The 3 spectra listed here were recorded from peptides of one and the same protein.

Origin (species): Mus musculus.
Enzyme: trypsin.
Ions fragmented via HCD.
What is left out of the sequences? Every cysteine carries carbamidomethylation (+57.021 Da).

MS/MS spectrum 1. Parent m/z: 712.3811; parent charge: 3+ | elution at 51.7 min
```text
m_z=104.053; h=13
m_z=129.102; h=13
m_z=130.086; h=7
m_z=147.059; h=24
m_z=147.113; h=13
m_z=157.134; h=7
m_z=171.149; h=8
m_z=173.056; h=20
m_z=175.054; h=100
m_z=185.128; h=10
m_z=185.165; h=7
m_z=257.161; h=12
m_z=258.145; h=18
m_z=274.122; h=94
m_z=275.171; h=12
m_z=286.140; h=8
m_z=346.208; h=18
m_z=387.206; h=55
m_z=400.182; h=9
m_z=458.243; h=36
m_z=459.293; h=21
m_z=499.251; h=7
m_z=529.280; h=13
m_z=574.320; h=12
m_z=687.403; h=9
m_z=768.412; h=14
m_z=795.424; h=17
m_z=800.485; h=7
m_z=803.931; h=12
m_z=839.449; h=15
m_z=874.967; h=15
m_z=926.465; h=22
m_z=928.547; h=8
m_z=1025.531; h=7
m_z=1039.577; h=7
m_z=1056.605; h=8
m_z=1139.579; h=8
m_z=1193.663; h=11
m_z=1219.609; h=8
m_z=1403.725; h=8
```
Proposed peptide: (carb)-MVLAAAGGVEHQQLLDLAQK [0.90]
Peaks accounted for: M immonium at 104.05; y(1)-H2O at 129.10; y(1)-NH3 at 130.09; a(1) at 147.06; y(1) at 147.11; int. LA-CO at 157.13; b(1) at 175.05; int. LA at 185.13; y(2)-H2O at 257.16; y(2)-NH3 at 258.15; b(2) at 274.12; y(2) at 275.17; int. GVE at 286.14; y(3) at 346.21; b(3) at 387.21; b(4) at 458.24; y(4) at 459.29; b(5) at 529.28; y(5) at 574.32; y(6) at 687.40; y(14)²⁺ at 768.41; b(9)-H2O at 795.42; y(7) at 800.49; y(15)²⁺ at 803.93; y(16)²⁺ at 839.45; y(17)²⁺ at 874.97; y(8) at 928.55; y(9)-NH3 at 1039.58; y(9) at 1056.61; y(10) at 1193.66

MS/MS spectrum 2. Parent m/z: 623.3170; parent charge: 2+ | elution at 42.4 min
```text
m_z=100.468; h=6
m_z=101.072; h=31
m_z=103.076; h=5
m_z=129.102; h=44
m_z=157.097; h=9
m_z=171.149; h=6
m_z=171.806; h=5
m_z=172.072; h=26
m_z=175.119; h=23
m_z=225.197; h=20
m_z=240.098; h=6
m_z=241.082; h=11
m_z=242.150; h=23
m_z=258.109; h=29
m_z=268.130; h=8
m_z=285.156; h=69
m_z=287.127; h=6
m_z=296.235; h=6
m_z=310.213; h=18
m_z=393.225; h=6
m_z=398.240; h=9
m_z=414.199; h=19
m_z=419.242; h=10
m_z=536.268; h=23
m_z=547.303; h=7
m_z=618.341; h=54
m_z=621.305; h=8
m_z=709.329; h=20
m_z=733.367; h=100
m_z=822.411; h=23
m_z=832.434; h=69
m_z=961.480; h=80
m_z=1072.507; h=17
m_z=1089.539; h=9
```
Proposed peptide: (carb)-IQEVDAQMLR [0.85]
Peaks accounted for: Q immonium at 101.07; a(1) at 129.10; b(1) at 157.10; y(1) at 175.12; int. QE-H2O at 240.10; int. QE at 258.11; b(2)-NH3 at 268.13; b(2) at 285.16; b(3) at 414.20; y(3) at 419.24; y(9)-H2O²⁺ at 536.27; y(4) at 547.30; y(5) at 618.34; y(6) at 733.37; y(7) at 832.43; y(8) at 961.48; y(9)-NH3 at 1072.51; y(9) at 1089.54

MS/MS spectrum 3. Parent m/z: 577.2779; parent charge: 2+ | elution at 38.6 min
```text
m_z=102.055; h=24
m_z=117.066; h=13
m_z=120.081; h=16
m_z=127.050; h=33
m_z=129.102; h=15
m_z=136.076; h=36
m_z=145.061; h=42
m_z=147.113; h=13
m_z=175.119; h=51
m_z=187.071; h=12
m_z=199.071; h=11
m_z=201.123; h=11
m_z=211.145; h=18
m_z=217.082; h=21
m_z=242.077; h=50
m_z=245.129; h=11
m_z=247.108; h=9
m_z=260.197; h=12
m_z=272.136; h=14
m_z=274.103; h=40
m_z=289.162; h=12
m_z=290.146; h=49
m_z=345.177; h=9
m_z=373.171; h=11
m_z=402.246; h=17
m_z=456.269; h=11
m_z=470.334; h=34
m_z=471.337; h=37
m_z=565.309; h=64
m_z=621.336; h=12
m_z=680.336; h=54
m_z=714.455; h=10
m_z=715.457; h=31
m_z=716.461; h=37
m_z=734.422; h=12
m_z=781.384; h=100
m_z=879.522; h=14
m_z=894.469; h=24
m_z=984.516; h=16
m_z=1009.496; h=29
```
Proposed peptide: (carb)-TDLTDYLNR [0.90]
Peaks accounted for: a(1) at 117.07; Y immonium at 136.08; b(1) at 145.06; y(1) at 175.12; int. TD-H2O at 199.07; int. TD at 217.08; b(2)-H2O at 242.08; y(2)-NH3 at 272.14; y(2) at 289.16; a(3) at 345.18; b(3) at 373.17; y(3) at 402.25; y(4) at 565.31; y(5) at 680.34; y(6) at 781.38; y(7) at 894.47; y(8) at 1009.50

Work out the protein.
Cytochrome b-c1 complex subunit 1, mitochondrial (Uqcrc1, Q9CZ13).

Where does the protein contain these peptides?
TDLTDYLNR (214-222), MVLAAAGGVEHQQLLDLAQK (229-248), IQEVDAQMLR (433-442).

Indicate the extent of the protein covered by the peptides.
8% (39 of 480 residues).